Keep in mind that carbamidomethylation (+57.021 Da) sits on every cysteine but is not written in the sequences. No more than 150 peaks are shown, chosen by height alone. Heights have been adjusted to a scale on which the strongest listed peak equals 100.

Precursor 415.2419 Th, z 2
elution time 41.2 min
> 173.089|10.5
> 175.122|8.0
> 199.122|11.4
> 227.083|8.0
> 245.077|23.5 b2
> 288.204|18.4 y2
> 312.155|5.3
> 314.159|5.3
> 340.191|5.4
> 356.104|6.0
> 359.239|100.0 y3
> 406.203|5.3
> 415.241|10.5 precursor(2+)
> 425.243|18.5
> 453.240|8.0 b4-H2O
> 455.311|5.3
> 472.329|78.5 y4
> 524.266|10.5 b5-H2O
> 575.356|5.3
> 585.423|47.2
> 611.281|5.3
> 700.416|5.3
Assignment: EDLLALR (confident, 99%)
Modified residues: none
Mass error: -1.5 ppm
Cleavages seen: 4 of 6
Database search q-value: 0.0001
Neutral mass: 828.469 Da
Order taken from the database: E1-D2, L6-R7

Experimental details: The sample was taken from Mus musculus. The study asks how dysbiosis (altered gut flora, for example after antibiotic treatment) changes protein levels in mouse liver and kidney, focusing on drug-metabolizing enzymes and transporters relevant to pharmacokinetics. The proteins had been digested by trypsin. The instrument in this experiment was TripleTOF 5600.